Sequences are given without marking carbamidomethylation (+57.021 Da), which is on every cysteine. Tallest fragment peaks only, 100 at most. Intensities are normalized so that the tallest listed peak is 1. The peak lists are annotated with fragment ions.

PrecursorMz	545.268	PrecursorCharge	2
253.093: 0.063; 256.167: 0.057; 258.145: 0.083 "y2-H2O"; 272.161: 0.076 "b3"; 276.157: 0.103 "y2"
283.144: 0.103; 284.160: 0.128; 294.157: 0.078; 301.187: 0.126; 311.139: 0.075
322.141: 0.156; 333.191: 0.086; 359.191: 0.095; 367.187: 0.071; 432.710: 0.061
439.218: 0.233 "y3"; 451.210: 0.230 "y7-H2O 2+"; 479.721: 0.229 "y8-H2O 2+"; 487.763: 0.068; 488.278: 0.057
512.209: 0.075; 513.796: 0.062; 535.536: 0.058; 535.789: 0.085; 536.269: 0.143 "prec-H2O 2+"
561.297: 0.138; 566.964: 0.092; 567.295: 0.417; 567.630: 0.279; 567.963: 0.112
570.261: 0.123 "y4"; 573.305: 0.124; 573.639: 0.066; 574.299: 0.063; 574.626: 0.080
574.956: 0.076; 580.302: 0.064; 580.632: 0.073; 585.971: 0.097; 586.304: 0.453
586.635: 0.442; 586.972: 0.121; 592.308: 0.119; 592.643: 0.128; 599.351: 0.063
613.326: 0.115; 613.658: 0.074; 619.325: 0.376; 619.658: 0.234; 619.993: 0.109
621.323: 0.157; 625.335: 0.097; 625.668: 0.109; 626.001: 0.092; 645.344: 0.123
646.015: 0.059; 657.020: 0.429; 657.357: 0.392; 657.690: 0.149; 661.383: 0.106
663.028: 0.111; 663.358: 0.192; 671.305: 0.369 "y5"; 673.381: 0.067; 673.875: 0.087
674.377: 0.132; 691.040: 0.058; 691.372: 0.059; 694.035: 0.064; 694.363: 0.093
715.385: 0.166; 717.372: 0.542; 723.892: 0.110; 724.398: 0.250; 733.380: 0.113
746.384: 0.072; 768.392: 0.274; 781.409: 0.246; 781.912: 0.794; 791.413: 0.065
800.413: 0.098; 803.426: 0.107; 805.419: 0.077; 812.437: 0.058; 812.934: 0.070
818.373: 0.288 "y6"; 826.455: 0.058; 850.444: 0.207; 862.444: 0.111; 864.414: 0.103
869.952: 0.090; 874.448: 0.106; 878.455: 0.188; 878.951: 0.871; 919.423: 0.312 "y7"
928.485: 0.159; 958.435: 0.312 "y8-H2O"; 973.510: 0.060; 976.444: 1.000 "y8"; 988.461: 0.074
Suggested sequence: IGTFTMYEK
Confidence: confident
Could also be: none
Modifications: none
Monoisotopic mass: 1088.5212 Da
Intensity explained: 21%
Bonds covered: 7 of 8
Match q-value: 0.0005

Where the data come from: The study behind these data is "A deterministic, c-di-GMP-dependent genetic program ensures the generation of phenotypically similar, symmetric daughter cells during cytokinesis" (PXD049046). Source organism: Myxococcus xanthus. The protein sample was treated with trypsin for digestion. The instrument was Orbitrap Exploris 480, and the fragmentation method was HCD.